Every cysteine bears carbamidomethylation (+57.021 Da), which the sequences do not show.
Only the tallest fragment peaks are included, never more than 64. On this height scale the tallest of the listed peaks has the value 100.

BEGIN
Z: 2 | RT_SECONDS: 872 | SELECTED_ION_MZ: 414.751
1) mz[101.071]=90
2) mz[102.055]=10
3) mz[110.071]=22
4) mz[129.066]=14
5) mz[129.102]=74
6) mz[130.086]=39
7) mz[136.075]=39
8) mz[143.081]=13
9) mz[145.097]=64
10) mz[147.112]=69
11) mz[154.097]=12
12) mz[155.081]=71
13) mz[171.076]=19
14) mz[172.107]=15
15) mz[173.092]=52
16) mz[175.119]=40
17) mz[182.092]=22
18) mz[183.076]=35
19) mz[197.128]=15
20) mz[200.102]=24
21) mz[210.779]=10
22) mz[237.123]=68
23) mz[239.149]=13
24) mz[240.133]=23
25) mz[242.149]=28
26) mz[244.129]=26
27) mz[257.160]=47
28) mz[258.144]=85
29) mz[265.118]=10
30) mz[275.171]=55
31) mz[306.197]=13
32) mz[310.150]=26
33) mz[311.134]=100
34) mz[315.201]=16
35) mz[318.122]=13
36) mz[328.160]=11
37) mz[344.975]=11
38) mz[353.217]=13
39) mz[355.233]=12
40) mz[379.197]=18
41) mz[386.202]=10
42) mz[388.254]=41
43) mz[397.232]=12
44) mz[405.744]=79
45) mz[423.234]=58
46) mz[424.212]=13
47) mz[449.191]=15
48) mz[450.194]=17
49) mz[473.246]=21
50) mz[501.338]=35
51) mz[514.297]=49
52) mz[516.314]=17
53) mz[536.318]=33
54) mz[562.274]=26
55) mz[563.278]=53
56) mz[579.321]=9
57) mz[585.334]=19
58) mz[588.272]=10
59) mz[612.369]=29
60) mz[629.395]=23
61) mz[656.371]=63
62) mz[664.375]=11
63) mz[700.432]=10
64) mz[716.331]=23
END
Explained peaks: y1 = 147.112, y2 = 275.171, y3 = 388.254, y4 = 501.338, y5 = 629.395, y5^2+ = 315.201, y6 = 700.432, b2 = 200.102, b3 = 328.160, y1-H2O = 129.102, y1-NH3 = 130.086, y2-H2O = 257.160, y2-NH3 = 258.144, y5-NH3 = 612.369, b2-H2O = 182.092, b2-NH3 = 183.076, b3-H2O = 310.150, b3-NH3 = 311.134, b4-H2O = 423.234, b5-H2O = 536.318, b6-H2O = 664.375, a1 = 101.071, a2 = 172.107, precursor-H2O^2+ = 405.744, int. QL = 242.149, int. QLI = 355.233
Putative peptide: QAQLIQK
Probability correct: 0.99
Chemical formula: C36H65N11O11 | Theoretical neutral mass: 827.4865 Da | Explained intensity: 53% | Bond coverage: 6 of 6 | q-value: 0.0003 | From protein: Rootletin-like isoform X1 (LOC116290534, A0A6P8HCS5) | Position in protein: 195-201 | Precursor neutral mass: 827.487 Da | Residues the ladder does not order: none
Another precursor seems to contribute: TAAAPIER, 2+, precursor 414.73. Ions: b2 = 173.092, y1 = 175.119, b3 = 244.129, y4 = 514.297, y5 = 585.334, y6 = 656.371

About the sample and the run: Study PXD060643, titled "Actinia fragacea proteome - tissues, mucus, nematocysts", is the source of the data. Sample origin: Actinia fragacea. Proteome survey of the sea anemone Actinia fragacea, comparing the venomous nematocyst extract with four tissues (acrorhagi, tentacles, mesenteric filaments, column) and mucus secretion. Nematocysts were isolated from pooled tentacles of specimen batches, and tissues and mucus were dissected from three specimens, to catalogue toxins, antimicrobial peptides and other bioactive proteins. Sample details: material: nematocysts; extract: SDT buffer protein extract, trypsin digest. The sample was digested using trypsin. Instrument | Q Exactive HF.